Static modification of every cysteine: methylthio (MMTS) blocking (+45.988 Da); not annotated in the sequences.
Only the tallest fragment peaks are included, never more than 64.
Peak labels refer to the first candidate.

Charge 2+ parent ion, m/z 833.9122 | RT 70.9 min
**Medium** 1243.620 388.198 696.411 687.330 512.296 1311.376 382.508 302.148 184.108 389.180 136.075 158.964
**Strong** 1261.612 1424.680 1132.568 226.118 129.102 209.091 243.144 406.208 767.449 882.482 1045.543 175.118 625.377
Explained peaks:
136.075: imm(Y)
175.118: y1
226.118: b2-NH3
243.144: b2
388.198: b3-H2O
389.180: b3-NH3
406.208: b3
512.296: y4
625.377: y5
696.411: y6
767.449: y7
882.482: y8
1045.543: y9
1132.568: y10
1261.612: y11
1424.680: y12
First choice: NKYESYDAALSLHR
Est. probability: 0.99
Modified residues: none | Elemental formula: C73H111N21O24 | Calculated monoisotopic mass: 1665.8111 Da | From protein: Fatty acid synthase subunit alpha (FAS2, P19097) | Taxon: Saccharomyces cerevisiae

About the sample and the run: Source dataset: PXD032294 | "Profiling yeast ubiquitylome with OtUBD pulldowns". Species of origin: Saccharomyces cerevisiae. Sample details: material: whole cell lysate, affinity pulldown eluate; medium: YPD; time: mid-exponential phase. Protease used: trypsin. Spectrometer: Q Exactive.